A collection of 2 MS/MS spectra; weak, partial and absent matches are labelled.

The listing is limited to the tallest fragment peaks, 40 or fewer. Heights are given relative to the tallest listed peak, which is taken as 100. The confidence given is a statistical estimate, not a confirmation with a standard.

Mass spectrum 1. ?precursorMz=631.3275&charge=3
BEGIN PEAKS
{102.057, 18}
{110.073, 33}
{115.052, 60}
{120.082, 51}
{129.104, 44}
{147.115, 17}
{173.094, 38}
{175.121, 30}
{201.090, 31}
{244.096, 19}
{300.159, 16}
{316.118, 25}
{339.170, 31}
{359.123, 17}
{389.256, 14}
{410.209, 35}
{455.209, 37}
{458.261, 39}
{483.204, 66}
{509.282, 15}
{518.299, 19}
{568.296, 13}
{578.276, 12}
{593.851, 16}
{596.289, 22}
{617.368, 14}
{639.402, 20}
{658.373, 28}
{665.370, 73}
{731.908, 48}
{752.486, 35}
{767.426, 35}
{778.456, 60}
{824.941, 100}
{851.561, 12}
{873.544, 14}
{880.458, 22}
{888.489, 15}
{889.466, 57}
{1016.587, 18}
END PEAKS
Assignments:
| m/z | ion |
|---|---|
| 147.115 | y1 |
| 617.368 | y5 |
| 888.489 | y8 |
| 1016.587 | y9 |
| 593.851 | y11^2+ |
| 658.373 | y12^2+ |
| 731.908 | y13^2+ |
| 767.426 | y14^2+ |
| 824.941 | y15^2+ |
| 889.466 | y16^2+ |
| 115.052 | b1 |
| 244.096 | b2 |
| 359.123 | b3 |
| 129.104 | y1-18 |
| 880.458 | y16-18^2+ |
| 173.094 | EA-28 internal |
| 201.090 | EA internal |
| 300.159 | EAV internal |
| 316.118 | EDA internal |
| 102.057 | imm E |
| 120.082 | imm F |
Likeliest peptide: [+43.0058]-AEDAFEAVKDGVDNLKK (0.60)
Neutral mass: 1890.961 Da

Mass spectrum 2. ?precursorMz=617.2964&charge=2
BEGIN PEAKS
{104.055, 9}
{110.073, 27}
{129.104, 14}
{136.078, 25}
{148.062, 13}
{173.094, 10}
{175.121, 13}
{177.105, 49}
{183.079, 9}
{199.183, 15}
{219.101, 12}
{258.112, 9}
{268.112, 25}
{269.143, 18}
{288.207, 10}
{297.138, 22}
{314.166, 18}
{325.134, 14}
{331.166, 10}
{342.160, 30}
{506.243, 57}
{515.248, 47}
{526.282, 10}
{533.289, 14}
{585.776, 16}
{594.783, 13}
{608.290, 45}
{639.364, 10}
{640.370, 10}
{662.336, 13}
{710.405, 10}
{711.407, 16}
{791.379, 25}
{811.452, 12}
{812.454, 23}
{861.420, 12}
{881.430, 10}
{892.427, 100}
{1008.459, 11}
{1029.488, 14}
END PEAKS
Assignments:
| m/z | ion |
|---|---|
| 175.121 | y1 |
| 533.289 | y5 |
| 662.336 | y6 |
| 791.379 | y7 |
| 892.427 | y8 |
| 1029.488 | y9 |
| 515.248 | y9^2+ |
| 342.160 | b2 |
| 506.243 | y9-18^2+ |
| 177.105 | a1 |
| 314.166 | a2 |
| 608.290 | precursor-18^2+ |
| 110.073 | imm H |
Likeliest peptide: [+57.0215]-FHTEEGFGPR (0.75)
Neutral mass: 1232.578 Da

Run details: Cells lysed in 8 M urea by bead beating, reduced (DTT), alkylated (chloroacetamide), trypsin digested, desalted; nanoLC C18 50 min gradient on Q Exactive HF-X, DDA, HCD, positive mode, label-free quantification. Sample conditions: material: bacterial cells; medium: meat simulation medium; time: exponential growth phase. The digest was prepared with trypsin. MS2 spectra: HCD, acquired on Q Exactive HF-X.